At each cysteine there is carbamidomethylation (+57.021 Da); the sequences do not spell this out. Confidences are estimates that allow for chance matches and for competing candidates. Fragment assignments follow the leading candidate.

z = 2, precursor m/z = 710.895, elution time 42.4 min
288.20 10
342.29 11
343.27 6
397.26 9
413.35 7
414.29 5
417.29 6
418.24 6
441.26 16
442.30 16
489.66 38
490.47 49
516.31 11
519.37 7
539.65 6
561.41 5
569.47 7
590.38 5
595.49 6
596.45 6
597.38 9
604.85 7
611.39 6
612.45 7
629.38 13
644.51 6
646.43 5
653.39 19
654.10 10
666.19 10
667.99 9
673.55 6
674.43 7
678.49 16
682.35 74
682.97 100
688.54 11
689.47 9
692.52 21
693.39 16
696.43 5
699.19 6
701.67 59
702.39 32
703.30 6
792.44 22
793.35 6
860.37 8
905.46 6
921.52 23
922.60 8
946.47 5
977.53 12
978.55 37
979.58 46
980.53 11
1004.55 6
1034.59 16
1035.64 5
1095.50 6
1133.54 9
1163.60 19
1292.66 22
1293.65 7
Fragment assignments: 288.20 y2, 417.29 y3, 516.31 y4, 629.38 y5, 792.44 y6, 921.52 y7, 1034.59 y8, 1163.60 y9, 1292.66 y10, 905.46 b7, 1004.55 b8, 1133.54 b9, 701.67 precursor-H2O++, 793.35 y6 isotope, 922.60 y7 isotope, 1035.64 y8 isotope, 1293.65 y10 isotope
Rank 1: KEEIEYLVELR
ID confidence: confident, 99%
Modifications: none | Elemental formula: C64H105N15O21 | Monoisotopic mass: 1419.7609 Da | Matched intensity: 25% | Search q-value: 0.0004

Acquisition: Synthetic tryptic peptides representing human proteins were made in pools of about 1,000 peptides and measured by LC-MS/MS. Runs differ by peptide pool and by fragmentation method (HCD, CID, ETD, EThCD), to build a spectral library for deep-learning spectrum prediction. The sample: run type: standard; material: synthetic tryptic peptide pool. Tandem mass spectra were obtained on Orbitrap Fusion ETD by means of CID fragmentation. MS2 resolution: low (0.5 m/z tolerance). No biological sample was used; the peptides were synthesised.